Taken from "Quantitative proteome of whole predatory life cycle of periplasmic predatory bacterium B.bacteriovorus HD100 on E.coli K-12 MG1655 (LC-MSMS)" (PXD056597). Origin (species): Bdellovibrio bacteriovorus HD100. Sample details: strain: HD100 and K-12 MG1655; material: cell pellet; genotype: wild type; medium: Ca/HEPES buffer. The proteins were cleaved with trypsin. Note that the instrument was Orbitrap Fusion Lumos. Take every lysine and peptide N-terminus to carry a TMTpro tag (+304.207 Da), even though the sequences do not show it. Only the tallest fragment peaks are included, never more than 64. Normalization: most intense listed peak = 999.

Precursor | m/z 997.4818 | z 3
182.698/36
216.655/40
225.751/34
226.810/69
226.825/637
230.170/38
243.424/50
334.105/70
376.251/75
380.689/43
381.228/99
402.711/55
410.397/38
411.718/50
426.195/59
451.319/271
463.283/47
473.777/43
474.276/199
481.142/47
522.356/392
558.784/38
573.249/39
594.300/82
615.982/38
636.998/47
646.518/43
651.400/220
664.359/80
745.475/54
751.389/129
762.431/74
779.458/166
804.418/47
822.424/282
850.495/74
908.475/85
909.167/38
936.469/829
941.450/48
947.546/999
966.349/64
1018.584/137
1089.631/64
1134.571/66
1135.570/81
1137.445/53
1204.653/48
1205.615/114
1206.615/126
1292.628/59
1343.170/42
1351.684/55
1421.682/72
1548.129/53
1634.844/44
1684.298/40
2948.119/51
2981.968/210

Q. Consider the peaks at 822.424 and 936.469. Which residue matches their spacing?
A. The interval measures 114.045 and matches asparagine (N), residue mass 114.043.

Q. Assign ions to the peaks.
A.
451.319  y1 +K
522.356  y2 +A
651.400  y3 +E
779.458  y4 +Q
850.495  y5 +A
947.546  y6 +P
474.276  y6 2+
1018.584  y7 +A
1089.631  y8 +A
1204.653  y9 +D
1351.684  y10 +M[+15.9949]
376.251  b1 +A
463.283  b2 +S
664.359  b4 +SN
751.389  b5 +S
822.424  b6 +A
936.469  b7 +N
1134.571  b9 +PT
1205.615  b10 +A
1292.628  b11 +S
1421.682  b12 +E
762.431  y4-NH3
381.228  y4-H2O 2+
804.418  b6-H2O
908.475  a7
334.105  internal M[+15.9949]DA
426.195  internal PAQE
481.142  internal SMM[+15.9949]D
573.249  internal PTASES
1135.570  b9 isotope
1206.615  b10 isotope

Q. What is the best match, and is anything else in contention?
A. ASSNSANPTASESMM[+15.9949]DAAPAQEAK (probable, 90%); else ASSNSANPTASESM[+15.9949]MDAAPAQEAK (outside chance, 5%)